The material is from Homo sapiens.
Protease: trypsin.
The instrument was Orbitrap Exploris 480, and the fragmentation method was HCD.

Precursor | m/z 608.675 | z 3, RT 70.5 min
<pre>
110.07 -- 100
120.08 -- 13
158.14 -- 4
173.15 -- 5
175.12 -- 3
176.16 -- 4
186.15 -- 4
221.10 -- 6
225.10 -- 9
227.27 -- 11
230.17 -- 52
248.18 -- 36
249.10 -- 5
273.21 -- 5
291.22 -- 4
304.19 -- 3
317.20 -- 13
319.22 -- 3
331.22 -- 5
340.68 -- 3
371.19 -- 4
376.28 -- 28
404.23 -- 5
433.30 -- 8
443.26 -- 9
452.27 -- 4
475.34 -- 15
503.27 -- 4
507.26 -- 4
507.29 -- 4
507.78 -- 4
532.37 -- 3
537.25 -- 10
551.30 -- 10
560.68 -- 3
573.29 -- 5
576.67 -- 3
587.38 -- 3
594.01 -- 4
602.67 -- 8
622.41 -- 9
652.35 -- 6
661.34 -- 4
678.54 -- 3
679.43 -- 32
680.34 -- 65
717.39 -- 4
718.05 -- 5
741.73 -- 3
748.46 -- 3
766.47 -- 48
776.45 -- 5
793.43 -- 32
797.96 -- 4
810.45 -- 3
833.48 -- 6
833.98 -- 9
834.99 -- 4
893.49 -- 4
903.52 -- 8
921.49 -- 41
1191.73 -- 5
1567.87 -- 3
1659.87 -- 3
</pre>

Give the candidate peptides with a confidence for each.
[TMT6plex]-SSFEIQHSGFVK[TMT6plex], very strong, 99%

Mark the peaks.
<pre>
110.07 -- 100 [immonium H]
120.08 -- 13 [immonium F]
158.14 -- 4 [n/a]
173.15 -- 5 [n/a]
175.12 -- 3 [n/a]
176.16 -- 4 [n/a]
186.15 -- 4 [n/a]
221.10 -- 6 [n/a]
225.10 -- 9 [HS internal]
227.27 -- 11 [n/a]
230.17 -- 52 [cleaved tag]
248.18 -- 36 [n/a]
249.10 -- 5 [n/a]
273.21 -- 5 [n/a]
291.22 -- 4 [n/a]
304.19 -- 3 [n/a]
317.20 -- 13 [b1]
319.22 -- 3 [n/a]
331.22 -- 5 [n/a]
340.68 -- 3 [n/a]
371.19 -- 4 [EIQ internal]
376.28 -- 28 [y1]
404.23 -- 5 [b2]
433.30 -- 8 [n/a]
443.26 -- 9 [y6-H2O++]
452.27 -- 4 [y6++]
475.34 -- 15 [y2]
503.27 -- 4 [n/a]
507.26 -- 4 [n/a]
507.29 -- 4 [y7-H2O++]
507.78 -- 4 [y7-NH3++]
532.37 -- 3 [n/a]
537.25 -- 10 [n/a]
551.30 -- 10 [b3]
560.68 -- 3 [n/a]
573.29 -- 5 [b8++]
576.67 -- 3 [n/a]
587.38 -- 3 [n/a]
594.01 -- 4 [n/a]
602.67 -- 8 [precursor-H2O+++]
622.41 -- 9 [y3]
652.35 -- 6 [a4]
661.34 -- 4 [n/a]
678.54 -- 3 [n/a]
679.43 -- 32 [y4]
680.34 -- 65 [b4]
717.39 -- 4 [n/a]
718.05 -- 5 [n/a]
741.73 -- 3 [n/a]
748.46 -- 3 [y5-H2O]
766.47 -- 48 [y5]
776.45 -- 5 [n/a]
793.43 -- 32 [b5]
797.96 -- 4 [n/a]
810.45 -- 3 [n/a]
833.48 -- 6 [n/a]
833.98 -- 9 [n/a]
834.99 -- 4 [n/a]
893.49 -- 4 [a6]
903.52 -- 8 [y6]
921.49 -- 41 [b6]
1191.73 -- 5 [n/a]
1567.87 -- 3 [n/a]
1659.87 -- 3 [n/a]
</pre>

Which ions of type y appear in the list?
y1, y2, y3, y4, y5 and y6.

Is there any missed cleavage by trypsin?
The peptide contains none.

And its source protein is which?
E3 ubiquitin-protein ligase TRIP12 (TRIP12, Q14669), residues 1154 to 1165.